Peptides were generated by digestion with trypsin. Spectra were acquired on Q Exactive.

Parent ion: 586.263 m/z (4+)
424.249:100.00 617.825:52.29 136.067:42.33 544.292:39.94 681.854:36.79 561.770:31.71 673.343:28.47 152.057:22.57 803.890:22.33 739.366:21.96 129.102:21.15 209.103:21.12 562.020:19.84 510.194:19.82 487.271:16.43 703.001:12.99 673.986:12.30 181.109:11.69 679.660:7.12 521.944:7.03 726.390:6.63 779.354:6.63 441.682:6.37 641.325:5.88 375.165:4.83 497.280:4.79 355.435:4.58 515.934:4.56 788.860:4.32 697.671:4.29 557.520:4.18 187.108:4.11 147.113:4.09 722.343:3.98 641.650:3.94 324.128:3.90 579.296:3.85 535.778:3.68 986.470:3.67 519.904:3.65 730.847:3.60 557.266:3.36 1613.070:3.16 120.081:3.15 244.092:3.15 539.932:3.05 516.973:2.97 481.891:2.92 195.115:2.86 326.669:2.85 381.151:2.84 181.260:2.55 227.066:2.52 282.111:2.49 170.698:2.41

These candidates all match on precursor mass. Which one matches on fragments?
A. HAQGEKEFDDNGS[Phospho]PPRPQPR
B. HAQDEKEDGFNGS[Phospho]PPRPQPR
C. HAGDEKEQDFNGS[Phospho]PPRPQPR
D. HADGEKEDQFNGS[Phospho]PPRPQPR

Option D. How many b and y ions does each candidate match? 3 for A, 3 for B, 5 for C and 8 for D.

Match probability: 99%
Peak assignments: imm(F) = 120.081, a2+ = 181.109, b2+ = 209.103, DQ internal = 244.092, b3+ = 324.128, b7-H2O++ = 375.165, b4+ = 381.151, y7++ = 424.249, b8++ = 441.682, y9-H3PO4++ = 487.271, y4+ = 497.280, b5+ = 510.194, y10-H3PO4++ = 544.292, prec-H3PO4++++ = 561.770, prec-H3PO4++++ isotope = 562.020, y11-H3PO4++ = 617.825, y12-H3PO4++ = 681.854, y12++ = 730.847, y13-H3PO4++ = 739.366, y13-H2O++ = 779.354, y14-H3PO4++ = 803.890